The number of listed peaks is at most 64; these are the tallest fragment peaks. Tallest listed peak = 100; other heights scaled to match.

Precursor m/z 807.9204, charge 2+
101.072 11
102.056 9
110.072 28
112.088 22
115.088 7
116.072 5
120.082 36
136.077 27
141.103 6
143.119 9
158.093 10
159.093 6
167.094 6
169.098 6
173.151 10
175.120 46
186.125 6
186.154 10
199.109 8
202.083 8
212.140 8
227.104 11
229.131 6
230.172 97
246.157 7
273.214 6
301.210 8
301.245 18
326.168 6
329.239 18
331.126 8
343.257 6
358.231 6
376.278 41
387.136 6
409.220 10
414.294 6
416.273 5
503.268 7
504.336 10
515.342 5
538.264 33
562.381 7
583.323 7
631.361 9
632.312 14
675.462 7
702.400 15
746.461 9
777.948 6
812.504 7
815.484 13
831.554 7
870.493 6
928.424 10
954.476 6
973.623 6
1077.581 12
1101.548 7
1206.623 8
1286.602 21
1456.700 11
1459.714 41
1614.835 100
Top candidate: (+229.16)-VSSQALFDEYAR, 99%
Formula: C69[13C]4H112N17[15N]O23
Calculated monoisotopic mass: 1613.8252 Da
Precursor mass error: +0.6 ppm
Intensity explained: 57%
Bonds covered: 9 of 11
Organism: Cupriavidus necator
Neutral mass: 1613.826 Da
Assignments:
mz,ion
175.12,y1 +R
246.16,y2 +A
409.22,y3 +Y
538.26,y4 +E
1286.60,y11
329.24,b1 +(+229.16)-V
416.27,b2 +S
631.36,b4 +SQ
702.40,b5 +A
815.48,b6 +L
1077.58,b8 +FD
1206.62,b9 +E
158.09,y1-NH3
229.13,y2-NH3
301.25,a1
1614.84,precursor
101.07,imm. Q
102.06,imm. E
112.09,imm. R-NH3
120.08,imm. F
136.08,imm. Y
230.17,intact tag

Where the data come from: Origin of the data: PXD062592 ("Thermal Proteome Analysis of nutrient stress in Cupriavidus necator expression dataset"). organism=Cupriavidus necator H16. Proteolysis: trypsin. Instrument used: Q Exactive. Fragment m/z values are singly charged equivalents where a charge could be assigned, and as recorded otherwise.